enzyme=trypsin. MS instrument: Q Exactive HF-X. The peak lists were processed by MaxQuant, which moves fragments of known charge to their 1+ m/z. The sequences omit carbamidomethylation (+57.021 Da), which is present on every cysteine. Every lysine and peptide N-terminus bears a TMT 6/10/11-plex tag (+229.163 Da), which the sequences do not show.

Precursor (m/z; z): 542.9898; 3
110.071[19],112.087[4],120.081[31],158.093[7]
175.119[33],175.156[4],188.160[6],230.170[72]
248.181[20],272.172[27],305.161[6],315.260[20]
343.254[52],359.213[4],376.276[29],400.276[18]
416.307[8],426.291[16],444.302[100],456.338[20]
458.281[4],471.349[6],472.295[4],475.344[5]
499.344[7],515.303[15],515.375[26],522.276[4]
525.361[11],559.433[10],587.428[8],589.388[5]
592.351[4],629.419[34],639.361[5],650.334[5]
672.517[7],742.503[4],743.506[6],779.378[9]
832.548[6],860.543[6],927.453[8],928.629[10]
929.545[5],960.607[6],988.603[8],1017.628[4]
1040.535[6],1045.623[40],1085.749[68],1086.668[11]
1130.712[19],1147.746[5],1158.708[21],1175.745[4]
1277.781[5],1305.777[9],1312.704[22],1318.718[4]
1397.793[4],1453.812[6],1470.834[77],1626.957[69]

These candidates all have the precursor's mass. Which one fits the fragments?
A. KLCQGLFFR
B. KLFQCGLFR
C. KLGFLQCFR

A, that is, KLCQGLFFR. Matched fragment ions of the b and y series: 10 for A, 5 for B and 5 for C.

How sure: 0.99
Interpreted peaks: y(1) 175.119, y(5) 639.361, y(7) 927.453, y(8) 1040.535, b(1) 587.428, b(3) 860.543, b(4) 988.603, b(5) 1045.623, b(6) 1158.708, b(7) 1305.777, y(1)-NH3 158.093, y(2)-NH3 305.161, a(1) 559.433, a(2) 672.517, a(3) 832.548, a(4) 960.607, a(5) 1017.628, a(6) 1130.712, a(7) 1277.781, p 1626.957, imm. R-NH3 112.087, imm. F 120.081, tag ion 230.170